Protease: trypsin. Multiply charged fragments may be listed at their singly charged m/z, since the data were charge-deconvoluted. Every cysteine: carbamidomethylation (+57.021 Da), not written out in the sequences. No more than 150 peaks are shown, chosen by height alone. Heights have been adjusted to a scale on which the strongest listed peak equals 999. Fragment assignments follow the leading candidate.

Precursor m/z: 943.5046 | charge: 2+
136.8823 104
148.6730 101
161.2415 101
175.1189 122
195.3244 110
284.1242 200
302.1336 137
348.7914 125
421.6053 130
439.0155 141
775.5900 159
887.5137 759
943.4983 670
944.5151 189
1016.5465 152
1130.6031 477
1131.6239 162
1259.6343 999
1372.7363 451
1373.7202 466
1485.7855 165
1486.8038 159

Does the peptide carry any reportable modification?
Nope.

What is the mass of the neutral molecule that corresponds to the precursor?
Neutral mass = 2 × (m/z − 1.00728) = 1884.995 Da.

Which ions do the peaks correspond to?
175.1189: y1, 887.5137: y8, 1016.5465: y9, 1130.6031: y10, 1259.6343: y11, 1372.7363: y12, 1485.7855: y13, 302.1336: b3, 284.1242: b3-H2O, 943.4983: prec 2+

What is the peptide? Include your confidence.
EATVLLENEPNGAFLIR
Probability: 99%

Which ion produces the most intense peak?
The peak at m/z 1259.6343 comes from y11, that is, the last 11 residues (ENEPNGAFLIR), charge 1+.

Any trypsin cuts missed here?
None were missed.